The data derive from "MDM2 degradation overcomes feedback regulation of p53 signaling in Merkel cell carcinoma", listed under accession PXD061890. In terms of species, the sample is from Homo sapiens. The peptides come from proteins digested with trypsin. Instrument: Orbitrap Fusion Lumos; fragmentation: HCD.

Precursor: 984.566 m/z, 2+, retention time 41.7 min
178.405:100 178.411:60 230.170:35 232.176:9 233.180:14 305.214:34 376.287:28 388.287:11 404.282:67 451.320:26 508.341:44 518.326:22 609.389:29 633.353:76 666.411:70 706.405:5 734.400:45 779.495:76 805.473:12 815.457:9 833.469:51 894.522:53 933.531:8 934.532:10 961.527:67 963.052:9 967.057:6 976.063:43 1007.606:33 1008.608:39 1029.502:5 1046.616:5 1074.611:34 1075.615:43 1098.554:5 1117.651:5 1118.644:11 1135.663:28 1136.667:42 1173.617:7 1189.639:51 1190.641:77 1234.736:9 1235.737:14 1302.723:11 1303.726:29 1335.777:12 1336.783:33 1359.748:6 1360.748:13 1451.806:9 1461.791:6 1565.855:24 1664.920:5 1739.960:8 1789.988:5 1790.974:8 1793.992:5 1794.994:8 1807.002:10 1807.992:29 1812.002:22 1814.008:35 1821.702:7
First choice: [TMTpro]-VNDTVQIDLGTGK[TMTpro] - firm
Mods: a TMTpro tag on the N-terminus and a TMTpro tag on K13; Chemical formula: C73[13C]14H148N18[15N]4O28; Explained intensity: 60%; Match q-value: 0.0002
Ion assignments: 451.320 y1; 508.341 y2; 609.389 y3; 666.411 y4; 779.495 y5; 894.522 y6; 1007.606 y7; 1135.663 y8; 1234.736 y9; 1335.777 y10; 404.282 b1; 518.326 b2; 633.353 b3; 734.400 b4; 833.469 b5; 961.527 b6; 1074.611 b7; 1189.639 b8; 1302.723 b9; 1359.748 b10; 1117.651 y8-H2O; 1118.644 y8-NH3; 815.457 b5-H2O; 376.287 a1; 706.405 a4; 805.473 a5; 933.531 a6; 1046.616 a7; 305.214 intact tag; 934.532 a6 M+1; 1008.608 y7 M+1; 1075.615 b7 M+1